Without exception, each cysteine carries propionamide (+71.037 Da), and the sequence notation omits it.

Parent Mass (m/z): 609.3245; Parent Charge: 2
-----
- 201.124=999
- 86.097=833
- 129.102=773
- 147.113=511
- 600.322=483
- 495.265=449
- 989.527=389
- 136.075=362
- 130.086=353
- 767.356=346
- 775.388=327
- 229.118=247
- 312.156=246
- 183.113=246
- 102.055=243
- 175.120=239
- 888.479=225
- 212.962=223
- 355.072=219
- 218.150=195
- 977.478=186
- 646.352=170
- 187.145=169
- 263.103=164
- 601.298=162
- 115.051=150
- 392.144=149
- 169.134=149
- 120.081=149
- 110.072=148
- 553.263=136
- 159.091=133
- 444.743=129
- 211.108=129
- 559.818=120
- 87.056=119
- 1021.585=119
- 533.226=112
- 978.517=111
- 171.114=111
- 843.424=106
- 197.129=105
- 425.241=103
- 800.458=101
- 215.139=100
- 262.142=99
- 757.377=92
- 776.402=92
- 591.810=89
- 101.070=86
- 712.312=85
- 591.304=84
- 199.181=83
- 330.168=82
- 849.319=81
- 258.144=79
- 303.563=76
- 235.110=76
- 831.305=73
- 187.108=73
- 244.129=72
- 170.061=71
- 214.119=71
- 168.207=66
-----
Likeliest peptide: EVTLEDRLDK
Estimated confidence: 0.99
Calculated monoisotopic mass: 1216.6299 Da | Precursor mass error: +3.7 ppm | Explained intensity: 58% | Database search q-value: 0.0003 | From protein: Complement C3 (C3, Q2UVX4) | Protein positions: 1524-1533 | Species: Bos taurus | Precursor neutral mass: 1216.634 Da | Order not shown by the fragments: E1-V2, D6-R7
What each peak is:
86.097 → L/I immonium
102.055 → a1
129.102 → y1-H2O
130.086 → y1-NH3
147.113 → y1
187.145 → internal-TL-CO
197.129 → internal-TL-H2O
201.124 → a2
211.108 → b2-H2O
215.139 → internal-TL
229.118 → b2
244.129 → y2-H2O
262.142 → y2
312.156 → b3-H2O
330.168 → b3
425.241 → b4-H2O
444.743 → y7++
495.265 → y8++
600.322 → precursor-H2O++
646.352 → y5
757.377 → y6-H2O
775.388 → y6
843.424 → b7
888.479 → y7
989.527 → y8

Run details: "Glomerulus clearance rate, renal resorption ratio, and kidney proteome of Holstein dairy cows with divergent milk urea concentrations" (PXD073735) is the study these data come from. Sample origin: Bos taurus. Experimental condition: strain: German Holstein; material: kidney cortex and medulla; medium: total mixed ration, 15% crude protein. Digestion enzyme: trypsin. Note that the instrument was Q Exactive HF.